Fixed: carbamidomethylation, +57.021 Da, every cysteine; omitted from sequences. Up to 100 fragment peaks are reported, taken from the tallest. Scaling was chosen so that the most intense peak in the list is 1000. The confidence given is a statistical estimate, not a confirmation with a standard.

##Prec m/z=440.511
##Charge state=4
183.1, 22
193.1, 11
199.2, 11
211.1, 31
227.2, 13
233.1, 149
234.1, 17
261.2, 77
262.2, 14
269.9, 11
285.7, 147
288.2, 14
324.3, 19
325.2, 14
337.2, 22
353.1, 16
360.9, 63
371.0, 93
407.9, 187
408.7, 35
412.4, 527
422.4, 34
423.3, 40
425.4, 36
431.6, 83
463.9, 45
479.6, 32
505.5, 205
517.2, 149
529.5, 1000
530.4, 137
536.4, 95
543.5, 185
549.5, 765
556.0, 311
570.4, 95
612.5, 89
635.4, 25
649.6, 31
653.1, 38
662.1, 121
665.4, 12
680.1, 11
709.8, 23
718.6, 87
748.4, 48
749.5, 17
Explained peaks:
- 529.5: b14+++
- 549.5: y14+++
- 556.0: y9++
- 505.5: y8++
- 517.2: y13+++
- 662.1: y11++
- 536.4: b5
- 371.0: y9+++
- 612.5: y10++
- 718.6: y12++
- 211.1: b2
- 649.6: b6
- 183.1: a2
Sequences that fit:
  IPLIVLTSDRPHELR [0.99]
PTMs: none
Calculated mass: 1758.0152 Da
Backbone bonds with an ion: 8 of 14
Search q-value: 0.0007
Protein match: 2-succinyl-5-enolpyruvyl-6-hydroxy-3-cyclohexene-1-carboxylate synthase (menD, A6QFQ3)
Protein's organism: Staphylococcus aureus
Precursor neutral mass: 1758.015 Da

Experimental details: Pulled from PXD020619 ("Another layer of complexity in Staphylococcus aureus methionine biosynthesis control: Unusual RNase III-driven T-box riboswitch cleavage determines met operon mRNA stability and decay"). The origin of the sample is Staphylococcus aureus subsp. aureus str. Newman. Experimental condition: strain: Newman; material: cells; medium: chemically defined medium without methionine; treatment: methionine addition after methionine deprivation; dose: 10 mM methionine. Proteolysis was carried out with trypsin. Fragment m/z values are accurate only to about 0.5.